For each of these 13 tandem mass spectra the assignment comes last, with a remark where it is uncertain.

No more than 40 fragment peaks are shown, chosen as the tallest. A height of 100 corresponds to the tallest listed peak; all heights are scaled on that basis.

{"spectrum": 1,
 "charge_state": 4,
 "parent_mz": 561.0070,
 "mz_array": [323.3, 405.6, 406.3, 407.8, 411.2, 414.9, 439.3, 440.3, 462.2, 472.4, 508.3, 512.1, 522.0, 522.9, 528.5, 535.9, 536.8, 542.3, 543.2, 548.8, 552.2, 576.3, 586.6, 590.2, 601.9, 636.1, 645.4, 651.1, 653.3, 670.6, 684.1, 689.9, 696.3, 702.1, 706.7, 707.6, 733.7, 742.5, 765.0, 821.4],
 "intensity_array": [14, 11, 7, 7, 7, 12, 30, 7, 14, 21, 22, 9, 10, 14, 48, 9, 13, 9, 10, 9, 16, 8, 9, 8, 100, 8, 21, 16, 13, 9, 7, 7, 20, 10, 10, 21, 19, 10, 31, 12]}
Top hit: HEGDHHDIEVEGGALHGFER
Posterior probability: 0.99
Peak labels: y4 at 508.3; y5 at 645.4; y5++ at 323.3; y10++ at 536.8; y11++ at 586.6; y12++ at 651.1; y13++ at 707.6; y14++ at 765.0; y16+++ at 601.9; b4 at 439.3; b5 at 576.3; b7++ at 414.9; b9++ at 535.9; b14++ at 742.5; b19+++ at 689.9; a4 at 411.2; b4 isotope at 440.3

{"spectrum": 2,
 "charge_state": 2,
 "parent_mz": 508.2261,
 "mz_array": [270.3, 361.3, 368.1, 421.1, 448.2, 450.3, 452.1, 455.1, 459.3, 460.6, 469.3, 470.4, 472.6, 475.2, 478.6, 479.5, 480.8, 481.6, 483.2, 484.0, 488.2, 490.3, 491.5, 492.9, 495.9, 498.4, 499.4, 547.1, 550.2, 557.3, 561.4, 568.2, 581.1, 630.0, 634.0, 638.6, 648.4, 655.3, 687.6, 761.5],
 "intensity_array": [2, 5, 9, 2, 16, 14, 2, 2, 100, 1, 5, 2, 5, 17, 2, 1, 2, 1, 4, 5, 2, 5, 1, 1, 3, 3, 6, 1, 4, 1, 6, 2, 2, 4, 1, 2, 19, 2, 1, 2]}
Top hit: S(+79.97)SISLSGER
Posterior probability: 0.55
Also possible: SS(+79.97)ISLSGER (0.45)
Peak labels (first sequence): y3 at 361.3; y4 at 448.2; y5 at 561.4; y6 at 648.4; b3 at 368.1; b4 at 455.1; b5 at 568.2; b6 at 655.3; b3-H3PO4 at 270.3; b5-H2O at 550.2; b6-H3PO4 at 557.3; precursor-H3PO4++ at 459.3; precursor-H2O++ at 499.4

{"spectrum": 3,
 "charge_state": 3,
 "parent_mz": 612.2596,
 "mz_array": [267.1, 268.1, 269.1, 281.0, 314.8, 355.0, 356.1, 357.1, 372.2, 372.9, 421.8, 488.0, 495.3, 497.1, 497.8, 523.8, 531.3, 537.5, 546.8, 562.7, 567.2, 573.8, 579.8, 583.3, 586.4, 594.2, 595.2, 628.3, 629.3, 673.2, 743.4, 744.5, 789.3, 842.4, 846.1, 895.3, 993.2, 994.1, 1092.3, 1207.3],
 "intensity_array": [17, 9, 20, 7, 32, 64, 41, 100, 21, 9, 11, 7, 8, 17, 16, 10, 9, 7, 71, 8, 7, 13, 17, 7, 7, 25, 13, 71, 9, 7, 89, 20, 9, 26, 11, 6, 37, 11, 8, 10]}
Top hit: S(+79.97)SSSSSWGFVDPDLQR
Posterior probability: 0.20
Also possible: SSSSS(+79.97)SWGFVDPDLQR (0.15); SSSS(+79.97)SSWGFVDPDLQR (0.15); SS(+79.97)SSSSWGFVDPDLQR (0.15)
Peak labels (first sequence): y4 at 531.3; y5 at 628.3; y5++ at 314.8; y6 at 743.4; y6++ at 372.2; y7 at 842.4; y7++ at 421.8; y8++ at 495.3; y9++ at 523.8; b7 at 789.3; b8 at 846.1; b9 at 993.2; b9++ at 497.1; b10 at 1092.3; b10++ at 546.8; b11 at 1207.3; b9-H3PO4 at 895.3; b10-H2O++ at 537.5; precursor-H3PO4+++ at 579.8; y5 isotope at 629.3; y6 isotope at 744.5; b9 isotope at 994.1

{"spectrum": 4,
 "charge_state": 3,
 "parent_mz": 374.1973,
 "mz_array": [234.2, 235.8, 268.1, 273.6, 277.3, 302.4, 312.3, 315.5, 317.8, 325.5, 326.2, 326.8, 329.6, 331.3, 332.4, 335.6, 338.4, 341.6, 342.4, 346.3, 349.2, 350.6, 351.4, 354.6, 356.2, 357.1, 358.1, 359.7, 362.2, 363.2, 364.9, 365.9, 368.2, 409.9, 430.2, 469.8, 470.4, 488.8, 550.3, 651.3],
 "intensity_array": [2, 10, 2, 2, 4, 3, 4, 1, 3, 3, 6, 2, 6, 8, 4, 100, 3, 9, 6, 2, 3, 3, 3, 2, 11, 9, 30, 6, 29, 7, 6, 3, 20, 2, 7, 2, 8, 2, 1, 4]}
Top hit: S(+79.97)RPETPLLK
Posterior probability: 0.50
Also possible: SRPET(+79.97)PLLK (0.25)
Peak labels (first sequence): y4 at 470.4; y4++ at 235.8; b5 at 651.3; y3-NH3 at 356.2; precursor-H2O+++ at 368.2

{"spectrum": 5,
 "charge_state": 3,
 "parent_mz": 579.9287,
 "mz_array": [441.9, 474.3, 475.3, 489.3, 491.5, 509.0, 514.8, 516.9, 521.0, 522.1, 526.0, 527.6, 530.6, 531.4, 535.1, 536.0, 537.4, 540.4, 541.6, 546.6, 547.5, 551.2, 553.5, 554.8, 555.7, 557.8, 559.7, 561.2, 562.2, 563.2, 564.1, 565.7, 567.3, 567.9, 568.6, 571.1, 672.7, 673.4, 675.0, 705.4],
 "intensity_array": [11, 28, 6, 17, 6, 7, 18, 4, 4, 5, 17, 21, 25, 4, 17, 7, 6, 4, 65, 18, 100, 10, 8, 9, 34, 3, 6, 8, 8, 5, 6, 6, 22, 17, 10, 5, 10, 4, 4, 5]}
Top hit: SFRT(+79.97)PGRVST(+79.97)PTGSK
Posterior probability: 0.20
Also possible: S(+79.97)FRTPGRVST(+79.97)PTGSK (0.15); SFRT(+79.97)PGRVS(+79.97)TPTGSK (0.15); S(+79.97)FRTPGRVS(+79.97)TPTGSK (0.15)
Peak labels (first sequence): y5 at 489.3; y14+++ at 551.2; b7++ at 441.9; b4-H3PO4 at 474.3; precursor-H3PO4+++ at 547.5; b4-H3PO4 isotope at 475.3

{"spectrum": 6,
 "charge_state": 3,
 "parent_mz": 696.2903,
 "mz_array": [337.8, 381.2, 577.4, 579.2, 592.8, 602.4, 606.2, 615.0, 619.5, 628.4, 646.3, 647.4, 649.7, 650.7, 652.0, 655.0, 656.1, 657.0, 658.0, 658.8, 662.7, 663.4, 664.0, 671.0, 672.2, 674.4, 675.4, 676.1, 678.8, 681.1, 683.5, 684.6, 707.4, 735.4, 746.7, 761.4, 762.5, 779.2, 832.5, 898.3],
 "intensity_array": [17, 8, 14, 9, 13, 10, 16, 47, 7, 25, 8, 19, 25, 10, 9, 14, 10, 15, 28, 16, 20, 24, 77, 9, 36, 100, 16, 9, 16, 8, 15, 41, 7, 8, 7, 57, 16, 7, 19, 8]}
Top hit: RYS(+79.97)DPAQNGDAASPGSGSNR
Posterior probability: 0.98
Peak labels: y6 at 577.4; y7 at 674.4; y7++ at 337.8; y8 at 761.4; y8++ at 381.2; y9 at 832.5; b4 at 602.4; b7 at 898.3; b10++ at 592.8; b11++ at 628.4; b6-H3PO4 at 672.2; b11-H3PO4++ at 579.2; b11-H2O++ at 619.5; b12-H3PO4++ at 615.0; b12-H2O++ at 655.0; b14-H2O++ at 746.7; b15-H3PO4++ at 735.4; b16-H3PO4++ at 779.2; precursor-H3PO4+++ at 664.0; y7 isotope at 675.4; y8 isotope at 762.5

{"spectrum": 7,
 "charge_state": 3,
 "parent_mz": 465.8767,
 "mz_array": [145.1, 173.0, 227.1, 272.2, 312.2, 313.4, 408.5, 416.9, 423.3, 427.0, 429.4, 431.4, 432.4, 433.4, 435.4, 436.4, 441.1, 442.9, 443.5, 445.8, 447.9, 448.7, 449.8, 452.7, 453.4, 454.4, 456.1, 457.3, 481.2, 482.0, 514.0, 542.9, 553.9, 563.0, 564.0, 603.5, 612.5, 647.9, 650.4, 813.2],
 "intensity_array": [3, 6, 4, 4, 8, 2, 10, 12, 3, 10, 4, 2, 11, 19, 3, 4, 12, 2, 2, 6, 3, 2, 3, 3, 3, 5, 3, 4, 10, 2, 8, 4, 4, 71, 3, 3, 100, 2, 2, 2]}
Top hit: TAVYGGRS(+79.97)PDHR
Posterior probability: 0.98
Peak labels: y2 at 312.2; y3 at 427.0; y7++ at 452.7; y8++ at 481.2; y9++ at 563.0; y10++ at 612.5; y10+++ at 408.5; y11++ at 647.9; b2 at 173.0; b3 at 272.2; b10++ at 542.9; y9-H3PO4++ at 514.0; a2 at 145.1; y8-H3PO4++ or y11+++ at 432.4; precursor-H3PO4+++ at 433.4

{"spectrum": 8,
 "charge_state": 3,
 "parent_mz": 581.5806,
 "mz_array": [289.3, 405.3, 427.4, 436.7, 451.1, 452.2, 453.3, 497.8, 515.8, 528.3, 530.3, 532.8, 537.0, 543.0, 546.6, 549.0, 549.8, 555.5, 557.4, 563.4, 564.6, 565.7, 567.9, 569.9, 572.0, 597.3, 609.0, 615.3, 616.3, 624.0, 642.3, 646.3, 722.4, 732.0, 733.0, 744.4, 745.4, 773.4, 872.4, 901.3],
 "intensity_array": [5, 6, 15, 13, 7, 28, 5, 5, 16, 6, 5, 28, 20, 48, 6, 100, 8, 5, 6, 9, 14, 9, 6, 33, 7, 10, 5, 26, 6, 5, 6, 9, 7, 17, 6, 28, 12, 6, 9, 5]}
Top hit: S(+79.97)IDSSTSLQEYYNR
Posterior probability: 0.65
Also possible: SIDS(+79.97)STSLQEYYNR (0.20); SIDSS(+79.97)TSLQEYYNR (0.10)
Peak labels (first sequence): y2 at 289.3; y3 at 452.2; y4 at 615.3; y5 at 744.4; y6 at 872.4; y8++ at 537.0; y12++ at 732.0; b10++ at 564.6; b11++ at 646.3; b8-H3PO4 at 773.4; b8-H2O++ at 427.4; b10-H3PO4++ at 515.8; y6++ or b8++ at 436.7; b11-H3PO4++ or y4-H2O at 597.3; precursor-H3PO4+++ at 549.0; y3 isotope at 453.3; y4 isotope at 616.3; y5 isotope at 745.4

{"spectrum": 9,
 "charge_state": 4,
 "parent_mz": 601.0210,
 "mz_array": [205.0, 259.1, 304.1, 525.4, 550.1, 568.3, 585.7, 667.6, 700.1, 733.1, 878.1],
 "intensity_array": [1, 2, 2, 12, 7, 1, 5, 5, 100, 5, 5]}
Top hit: GFVPFVPGS(+79.97)PTERSSHDLS(+79.97)KP
Posterior probability: 0.20
Also possible: GFVPFVPGS(+79.97)PTERSS(+79.97)HDLSKP (0.20); GFVPFVPGS(+79.97)PTERS(+79.97)SHDLSKP (0.20); GFVPFVPGS(+79.97)PT(+79.97)ERSSHDLSKP (0.05)
Peak labels (first sequence): y15++ at 878.1; y15+++ at 585.7; y18+++ at 700.1; y19+++ at 733.1; b2 at 205.0; b3 at 304.1

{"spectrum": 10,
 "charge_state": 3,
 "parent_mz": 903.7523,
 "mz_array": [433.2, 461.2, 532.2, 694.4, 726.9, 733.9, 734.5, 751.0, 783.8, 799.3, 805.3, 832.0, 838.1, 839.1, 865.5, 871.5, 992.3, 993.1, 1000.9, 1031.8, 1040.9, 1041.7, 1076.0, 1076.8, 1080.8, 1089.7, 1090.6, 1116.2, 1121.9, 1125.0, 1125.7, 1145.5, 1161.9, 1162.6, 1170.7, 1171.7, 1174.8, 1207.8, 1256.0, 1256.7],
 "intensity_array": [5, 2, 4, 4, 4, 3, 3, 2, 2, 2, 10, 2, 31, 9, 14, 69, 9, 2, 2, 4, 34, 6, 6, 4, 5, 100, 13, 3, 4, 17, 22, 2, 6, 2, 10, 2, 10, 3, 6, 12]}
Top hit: VVYVAPPRPPS(+79.97)PVREGSEEGSS(+79.97)PR
Posterior probability: 0.60
Also possible: VVYVAPPRPPS(+79.97)PVREGSEEGS(+79.97)SPR (0.10); VVYVAPPRPPSPVREGSEEGS(+79.97)S(+79.97)PR (0.05); VVYVAPPRPPS(+79.97)PVREGS(+79.97)EEGSSPR (0.05)
Peak labels (first sequence): y13++ at 733.9; y19++ at 1089.7; y20++ at 1125.0; y21++ at 1174.8; y21+++ at 783.8; y22+++ at 838.1; y19-H2O++ at 1080.8; y20-H2O++ at 1116.2; y22-H3PO4+++ at 805.3; b22-H3PO4++ at 1170.7; y18-H3PO4++ or y17++ at 992.3; y19-H3PO4++ or y18++ at 1040.9; precursor-H3PO4+++ at 871.5

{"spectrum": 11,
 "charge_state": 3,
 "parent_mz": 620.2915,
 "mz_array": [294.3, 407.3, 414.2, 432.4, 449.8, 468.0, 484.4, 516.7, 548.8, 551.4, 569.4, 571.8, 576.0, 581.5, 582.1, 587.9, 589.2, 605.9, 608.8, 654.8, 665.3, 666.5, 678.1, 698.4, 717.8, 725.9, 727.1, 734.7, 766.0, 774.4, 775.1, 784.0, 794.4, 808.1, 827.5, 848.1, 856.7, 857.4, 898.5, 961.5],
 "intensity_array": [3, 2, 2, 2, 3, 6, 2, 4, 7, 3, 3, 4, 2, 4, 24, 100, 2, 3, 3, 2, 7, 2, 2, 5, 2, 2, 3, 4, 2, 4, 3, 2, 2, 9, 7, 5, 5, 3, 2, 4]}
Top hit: LRDALEEAS(+79.97)ENGSLFK
Posterior probability: 0.99
Peak labels: y2 at 294.3; y3 at 407.3; y6 at 665.3; y7 at 794.4; y8 at 961.5; y9++ at 516.7; y10++ at 581.5; b5 at 569.4; b6 at 698.4; b7 at 827.5; b8 at 898.5; b8++ at 449.8; y8-H3PO4++ at 432.4; b9-H3PO4++ at 484.4; b10-H3PO4++ at 548.8; b11-H3PO4++ at 605.9; b13-H3PO4++ at 678.1; b14-H3PO4++ at 734.7; b15-H3PO4++ at 808.1; precursor-H3PO4+++ at 587.9; y6 isotope at 666.5

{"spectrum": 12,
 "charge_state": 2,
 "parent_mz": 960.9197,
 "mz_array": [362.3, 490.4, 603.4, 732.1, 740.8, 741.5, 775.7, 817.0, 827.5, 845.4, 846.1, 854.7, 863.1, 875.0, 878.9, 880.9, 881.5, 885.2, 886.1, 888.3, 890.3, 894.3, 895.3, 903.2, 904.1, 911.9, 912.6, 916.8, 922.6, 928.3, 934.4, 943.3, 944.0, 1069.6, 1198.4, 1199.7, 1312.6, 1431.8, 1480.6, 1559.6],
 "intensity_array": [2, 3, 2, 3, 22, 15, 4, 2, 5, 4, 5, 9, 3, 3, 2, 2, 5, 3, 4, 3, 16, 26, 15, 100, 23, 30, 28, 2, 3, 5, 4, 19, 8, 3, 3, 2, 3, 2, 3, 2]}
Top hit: DGTS(+79.97)PANELESHIQTNK
Posterior probability: 0.95
Also possible: DGT(+79.97)SPANELESHIQTNK (0.05)
Peak labels (first sequence): y3 at 362.3; y4 at 490.4; y5 at 603.4; y7 at 827.5; y9 at 1069.6; y10 at 1198.4; y11 at 1312.6; y13 at 1480.6; y13++ at 740.8; y15++ at 875.0; y16++ at 903.2; b13 at 1431.8; b14 at 1559.6; y16-H3PO4++ at 854.7; y16-H2O++ at 894.3; precursor-H3PO4++ at 911.9

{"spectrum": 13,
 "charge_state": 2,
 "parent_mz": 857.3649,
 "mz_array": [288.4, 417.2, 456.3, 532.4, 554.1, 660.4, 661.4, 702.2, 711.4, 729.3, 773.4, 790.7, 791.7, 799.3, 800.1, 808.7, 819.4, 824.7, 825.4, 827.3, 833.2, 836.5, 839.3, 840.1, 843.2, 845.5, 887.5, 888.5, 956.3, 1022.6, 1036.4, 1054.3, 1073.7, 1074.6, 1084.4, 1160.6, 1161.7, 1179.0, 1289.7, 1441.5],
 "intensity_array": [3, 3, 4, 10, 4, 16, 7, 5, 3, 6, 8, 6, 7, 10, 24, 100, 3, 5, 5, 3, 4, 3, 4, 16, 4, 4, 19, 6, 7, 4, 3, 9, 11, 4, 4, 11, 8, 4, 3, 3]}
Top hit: SGS(+79.97)NQSWNIQDEIR
Posterior probability: 0.50
Also possible: S(+79.97)GSNQSWNIQDEIR (0.50)
Peak labels (first sequence): y2 at 288.4; y3 at 417.2; y4 at 532.4; y5 at 660.4; y6 at 773.4; y7 at 887.5; y8 at 1073.7; y9 at 1160.6; b5 at 554.1; b7 at 827.3; b9 at 1054.3; b5-H3PO4 at 456.3; b7-H3PO4 at 729.3; b9-H3PO4 at 956.3; b9-H2O at 1036.4; b10-H3PO4 at 1084.4; a7 at 799.3; precursor-H3PO4++ at 808.7; y5 isotope at 661.4; y7 isotope at 888.5; y8 isotope at 1074.6; y9 isotope at 1161.7

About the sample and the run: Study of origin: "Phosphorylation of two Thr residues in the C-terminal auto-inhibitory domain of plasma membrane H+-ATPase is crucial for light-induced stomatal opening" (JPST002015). Sample origin: Arabidopsis thaliana. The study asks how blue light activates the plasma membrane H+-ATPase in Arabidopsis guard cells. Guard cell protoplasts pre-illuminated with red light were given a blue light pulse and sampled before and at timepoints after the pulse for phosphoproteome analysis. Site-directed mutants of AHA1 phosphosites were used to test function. Guard cell protoplasts stopped with TCA; urea lysis, reduction/alkylation, Lys-C/trypsin digestion, phosphopeptide enrichment by HAMMOC (lactic acid-modified titania); nanoLC-MS/MS on C18, LTQ-Orbitrap, DDA top-10. Cleavage enzyme: trypsin. The peptides were measured on LTQ Orbitrap. Fragment tolerance: 0.5 m/z.